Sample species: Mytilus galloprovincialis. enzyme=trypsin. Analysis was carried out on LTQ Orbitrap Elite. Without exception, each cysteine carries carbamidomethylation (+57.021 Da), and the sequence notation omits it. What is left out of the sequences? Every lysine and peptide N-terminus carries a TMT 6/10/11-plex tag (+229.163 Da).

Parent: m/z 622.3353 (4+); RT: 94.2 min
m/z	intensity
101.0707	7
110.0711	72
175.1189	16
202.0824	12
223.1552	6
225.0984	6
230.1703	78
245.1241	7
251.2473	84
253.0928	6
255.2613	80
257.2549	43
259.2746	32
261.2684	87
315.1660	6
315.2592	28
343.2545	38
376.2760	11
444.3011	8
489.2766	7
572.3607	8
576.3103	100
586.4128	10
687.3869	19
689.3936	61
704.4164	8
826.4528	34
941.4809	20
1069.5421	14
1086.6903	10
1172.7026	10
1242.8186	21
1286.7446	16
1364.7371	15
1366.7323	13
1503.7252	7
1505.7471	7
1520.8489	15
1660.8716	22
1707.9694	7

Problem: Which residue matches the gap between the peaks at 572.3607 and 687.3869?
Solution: Spacing 115.0262 -> aspartate (D), residue mass 115.0269.

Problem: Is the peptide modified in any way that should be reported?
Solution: Yes. Present: oxidation on H11.

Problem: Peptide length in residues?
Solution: A total of 17 residues.

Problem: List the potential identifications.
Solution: LTQDKQNMQDH[+15.9949]IANISR, 99%

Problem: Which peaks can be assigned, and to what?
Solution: 101.0707 [Q immonium], 110.0711 [H immonium], 175.1189 [y1], 230.1703 [whole tag], 245.1241 [y2-NH3], 315.1660 [NIS internal], 315.2592 [a1], 343.2545 [b1], 444.3011 [b2], 489.2766 [y4], 572.3607 [b3], 687.3869 [b4], 826.4528 [y7], 941.4809 [y8], 1069.5421 [y9], 1172.7026 [b6], 1286.7446 [b7], 1660.8716 [b10]

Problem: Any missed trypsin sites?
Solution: Uncut after K5; total 1.